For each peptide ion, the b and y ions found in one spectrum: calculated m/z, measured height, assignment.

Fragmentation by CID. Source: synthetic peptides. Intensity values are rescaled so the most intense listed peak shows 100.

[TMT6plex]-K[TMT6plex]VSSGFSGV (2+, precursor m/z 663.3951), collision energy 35
262.140/2 = y3,
409.208/1 = y4,
430.784/8 = b4 2+,
459.295/31 = b5 2+,
532.829/86 = b6 2+,
553.262/2 = y6,
576.345/100 = b7 2+,
587.428/17 = b1,
604.856/73 = b8 2+,
640.294/11 = y7,
686.497/7 = b2,
739.362/2 = y8,
773.529/6 = b3,
860.561/5 = b4,
917.582/5 = b5,
1064.651/8 = b6,
1151.682/3 = b7

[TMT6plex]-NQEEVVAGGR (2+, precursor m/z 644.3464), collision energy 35
230.137/20 = y5 2+,
232.140/3 = y2,
289.162/9 = y3,
344.213/38 = b1,
360.199/22 = y4,
459.267/21 = y5,
472.272/28 = b2,
558.336/79 = y6,
601.314/58 = b3,
687.378/52 = y7,
730.357/100 = b4,
816.421/32 = y8,
829.425/80 = b5,
928.494/81 = b6,
944.480/32 = y9,
999.531/51 = b7,
1056.552/15 = b8,
1113.574/28 = b9

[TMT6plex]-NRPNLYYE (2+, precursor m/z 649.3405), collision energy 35
311.124/13 = y2,
344.213/4 = b1,
356.209/6 = b4 2+,
412.751/14 = b5 2+,
474.187/4 = y3,
494.282/74 = b6 2+,
500.314/11 = b2,
575.814/100 = b7 2+,
587.271/9 = y4,
597.367/6 = b3,
701.314/1 = y5,
711.410/3 = b4,
798.367/7 = y6,
824.494/8 = b5,
954.468/4 = y7,
987.557/23 = b6,
1150.621/4 = b7

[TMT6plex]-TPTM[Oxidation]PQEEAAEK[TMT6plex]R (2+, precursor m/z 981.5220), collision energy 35
331.218/33 = b1,
532.377/100 = y2,
803.494/67 = y5,
816.417/100 = y12 2+,
932.536/33 = y6,
1286.690/100 = y9,
1631.826/67 = y12

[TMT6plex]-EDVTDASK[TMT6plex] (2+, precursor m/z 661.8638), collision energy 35
359.213/7 = b1,
376.276/14 = y1,
425.248/2 = y6 2+,
463.308/5 = y2,
474.240/27 = b2,
482.761/5 = y7 2+,
534.345/100 = y3,
573.308/14 = b3,
649.372/16 = y4,
674.356/2 = b4,
750.419/6 = y5,
789.383/22 = b5,
849.488/12 = y6,
860.420/4 = b6,
947.452/4 = b7,
964.515/4 = y7

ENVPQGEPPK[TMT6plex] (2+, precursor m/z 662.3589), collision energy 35
244.093/1 = b2,
343.161/2 = b3,
376.276/5 = y1,
473.328/2 = y2,
491.282/100 = y7 2+,
540.816/9 = y8 2+,
568.273/2 = b5,
570.381/69 = y3,
597.838/1 = y9 2+,
625.294/1 = b6,
699.424/2 = y4,
754.337/22 = b7,
756.445/14 = y5,
981.557/4 = y7

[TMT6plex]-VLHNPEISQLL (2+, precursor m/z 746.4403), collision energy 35
329.239/3 = b1,
442.323/2 = b2,
460.277/9 = y4,
516.806/11 = b7 2+,
560.322/5 = b8 2+,
573.361/1 = y5,
579.382/5 = b3,
624.351/56 = b9 2+,
680.893/100 = b10 2+,
693.424/14 = b4,
702.403/1 = y6,
799.456/6 = y7,
913.499/1 = y8,
919.520/4 = b6,
1032.604/14 = b7,
1119.636/2 = b8

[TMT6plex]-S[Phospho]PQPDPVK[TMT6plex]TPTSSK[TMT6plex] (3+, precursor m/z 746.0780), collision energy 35
376.276/4 = y1,
397.169/9 = b1,
463.308/1 = y2,
550.340/1 = y3,
603.877/3 = y7 2+,
622.280/5 = b3,
651.387/5 = y4,
653.411/1 = y8 2+,
694.373/4 = b8 2+,
701.937/100 = y9 2+,
719.333/19 = b4,
807.977/14 = y11 2+,
834.360/26 = b5,
849.488/3 = y6,
920.533/36 = y13 2+,
930.979/1 = b13 2+,
931.412/1 = b6,
1030.481/1 = b7

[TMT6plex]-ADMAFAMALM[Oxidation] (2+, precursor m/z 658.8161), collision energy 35
279.137/40 = y2,
350.174/33 = y3,
481.215/25 = y4,
547.275/3 = b3,
552.252/18 = y5,
618.312/12 = b4,
699.320/10 = y6,
765.380/20 = b5,
836.417/47 = b6,
967.458/73 = b7,
1038.495/100 = b8,
1151.579/95 = b9